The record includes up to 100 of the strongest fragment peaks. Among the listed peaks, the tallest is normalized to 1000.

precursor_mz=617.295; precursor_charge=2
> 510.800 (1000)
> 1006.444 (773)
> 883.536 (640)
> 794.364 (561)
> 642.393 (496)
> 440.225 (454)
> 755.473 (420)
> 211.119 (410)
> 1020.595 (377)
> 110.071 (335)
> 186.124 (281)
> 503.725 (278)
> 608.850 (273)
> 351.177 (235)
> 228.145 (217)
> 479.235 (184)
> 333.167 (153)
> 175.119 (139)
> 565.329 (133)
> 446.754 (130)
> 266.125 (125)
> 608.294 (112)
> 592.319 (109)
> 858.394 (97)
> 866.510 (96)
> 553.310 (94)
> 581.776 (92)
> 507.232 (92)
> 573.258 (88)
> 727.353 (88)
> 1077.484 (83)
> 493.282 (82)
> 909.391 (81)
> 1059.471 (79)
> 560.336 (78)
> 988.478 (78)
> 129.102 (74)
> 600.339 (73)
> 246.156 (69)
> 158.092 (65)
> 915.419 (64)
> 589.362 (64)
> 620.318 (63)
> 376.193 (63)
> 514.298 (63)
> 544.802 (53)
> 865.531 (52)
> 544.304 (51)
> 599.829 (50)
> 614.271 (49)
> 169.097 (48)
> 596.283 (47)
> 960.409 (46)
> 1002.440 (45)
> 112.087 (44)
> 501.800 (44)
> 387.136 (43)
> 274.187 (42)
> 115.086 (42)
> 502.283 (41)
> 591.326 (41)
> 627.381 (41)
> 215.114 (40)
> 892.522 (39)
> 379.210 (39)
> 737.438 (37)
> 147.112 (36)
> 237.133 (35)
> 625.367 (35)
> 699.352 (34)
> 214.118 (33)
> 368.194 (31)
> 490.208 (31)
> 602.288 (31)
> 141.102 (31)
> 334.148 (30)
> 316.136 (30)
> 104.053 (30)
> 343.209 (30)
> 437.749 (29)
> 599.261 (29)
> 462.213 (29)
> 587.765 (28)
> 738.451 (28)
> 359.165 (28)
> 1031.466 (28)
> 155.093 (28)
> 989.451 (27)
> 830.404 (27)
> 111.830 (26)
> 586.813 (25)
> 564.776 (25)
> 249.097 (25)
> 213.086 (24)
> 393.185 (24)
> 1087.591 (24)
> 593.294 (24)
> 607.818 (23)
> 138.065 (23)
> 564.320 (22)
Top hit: ARPDC[Propionamide]IMGSGR (high)
Modified residues: propionamide on C5 | Chemical formula: C48H84N18O16S2 | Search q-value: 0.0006 | Source protein: Malate dehydrogenase (Oxaloacetate-decarboxylating) (NADP(+)) (Amuc_2106, B2UPN7) | Protein positions: 298-308 | Organism: Akkermansia muciniphila | Neutral mass: 1232.575 Da | Residues whose order the peaks leave open: none
What each peak is: 175.119 is y1; 376.193 is y4; 507.232 is y5; 620.318 is y6; 794.364 is y7; 909.391 is y8; 1006.444 is y9; 503.725 is y9^2+; 581.776 is y10^2+; 228.145 is b2; 440.225 is b4; 614.271 is b5; 727.353 is b6; 858.394 is b7; 915.419 is b8; 1002.440 is b9; 1059.471 is b10; 158.092 is y1-NH3; 215.114 is y2-NH3; 359.165 is y4-NH3; 490.208 is y5-NH3; 573.258 is y10-NH3^2+; 211.119 is b2-NH3; 830.404 is a7; 608.294 is parent-H2O^2+; 387.136 is int. PDC[Propionamide]; 104.053 is Imm-M; 112.087 is Imm-R-NH3

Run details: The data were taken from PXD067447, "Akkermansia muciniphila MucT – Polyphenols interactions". The sample originates from Akkermansia muciniphila ATCC BAA-835. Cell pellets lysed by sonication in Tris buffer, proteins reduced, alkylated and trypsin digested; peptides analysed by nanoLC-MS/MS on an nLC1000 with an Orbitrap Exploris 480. Digestion enzyme: trypsin. The spectra come from Orbitrap Exploris 480, and fragmentation was by HCD.